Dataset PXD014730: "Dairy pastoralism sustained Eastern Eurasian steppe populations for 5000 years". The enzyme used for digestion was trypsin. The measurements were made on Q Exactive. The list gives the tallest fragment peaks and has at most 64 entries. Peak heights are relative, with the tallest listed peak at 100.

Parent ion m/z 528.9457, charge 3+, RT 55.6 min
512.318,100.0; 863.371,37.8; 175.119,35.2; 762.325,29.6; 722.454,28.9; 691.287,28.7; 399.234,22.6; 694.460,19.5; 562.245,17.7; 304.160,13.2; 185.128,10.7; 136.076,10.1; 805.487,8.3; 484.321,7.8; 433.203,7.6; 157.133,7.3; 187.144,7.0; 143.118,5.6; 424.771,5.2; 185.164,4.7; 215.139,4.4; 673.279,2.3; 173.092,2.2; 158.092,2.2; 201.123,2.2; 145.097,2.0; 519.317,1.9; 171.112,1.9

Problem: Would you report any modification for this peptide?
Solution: Negative.

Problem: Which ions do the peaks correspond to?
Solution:
175.119 → y1
304.160 → y2
433.203 → y3
562.245 → y4
691.287 → y5
762.325 → y6
863.371 → y7
399.234 → b3
512.318 → b4
722.454 → b6
158.092 → y1-NH3
673.279 → y5-H2O
805.487 → b7-H2O
484.321 → a4
694.460 → a6
145.097 → int TA-CO
173.092 → int TA
187.144 → int LT-CO
215.139 → int LT

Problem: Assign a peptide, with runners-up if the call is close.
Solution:
* RLELPLTAEEEER - confident, 99%

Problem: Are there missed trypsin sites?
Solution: 1 skipped, after R1.

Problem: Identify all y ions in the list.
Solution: y1, y2, y3, y4, y5, y6 and y7.